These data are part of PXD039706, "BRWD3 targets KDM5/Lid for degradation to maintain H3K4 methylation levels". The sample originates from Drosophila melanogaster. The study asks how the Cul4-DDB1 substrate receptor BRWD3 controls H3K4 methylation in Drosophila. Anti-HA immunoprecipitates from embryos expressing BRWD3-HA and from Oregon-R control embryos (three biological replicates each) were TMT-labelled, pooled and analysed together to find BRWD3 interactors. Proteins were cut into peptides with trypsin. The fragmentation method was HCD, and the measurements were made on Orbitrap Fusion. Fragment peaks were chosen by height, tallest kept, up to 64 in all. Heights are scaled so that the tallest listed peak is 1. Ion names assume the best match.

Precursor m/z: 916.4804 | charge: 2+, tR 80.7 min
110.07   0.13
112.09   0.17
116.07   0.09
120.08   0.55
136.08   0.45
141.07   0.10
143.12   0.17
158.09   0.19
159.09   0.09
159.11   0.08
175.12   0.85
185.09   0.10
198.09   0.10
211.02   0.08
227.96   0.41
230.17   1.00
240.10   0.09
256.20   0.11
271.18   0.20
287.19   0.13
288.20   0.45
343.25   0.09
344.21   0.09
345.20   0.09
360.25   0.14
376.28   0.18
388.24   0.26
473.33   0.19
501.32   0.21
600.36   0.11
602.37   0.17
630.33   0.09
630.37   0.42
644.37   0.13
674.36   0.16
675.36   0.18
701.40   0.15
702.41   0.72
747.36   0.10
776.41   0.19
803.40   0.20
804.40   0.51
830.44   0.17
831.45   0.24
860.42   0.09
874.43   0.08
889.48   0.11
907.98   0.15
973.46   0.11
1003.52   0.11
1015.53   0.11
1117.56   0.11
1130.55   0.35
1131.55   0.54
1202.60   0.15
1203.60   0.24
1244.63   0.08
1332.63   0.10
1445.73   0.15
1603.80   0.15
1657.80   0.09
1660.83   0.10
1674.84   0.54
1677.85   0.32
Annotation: {"y1 +R": 175.12, "y2 +L": 288.20, "y6": 702.41, "y10": 1131.55, "y11 +A": 1202.60, "b1 +[TMT6plex]-G": 287.19, "b2 +T": 388.24, "b3 +L": 501.32, "b4 +E": 630.37, "b5 +A": 701.40, "b6 +E": 830.44, "b8 +NA": 1015.53, "b9 +D": 1130.55, "y1-NH3": 158.09, "y2-NH3": 271.18, "a2": 360.25, "a3": 473.33, "a4": 602.37, "R-NH3 immonium": 112.09, "tag ion": 230.17}
First choice: [TMT6plex]-GTLEAENADLATELR (prob. 99%)
Calculated mass: 1830.9526 Da
Error: -3.5 ppm
Intensity explained: 47%
Bonds covered: 10 of 14
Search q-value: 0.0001
Observed mass: 1830.946 Da
Stretches of unproven order: N7-A8, L10-E13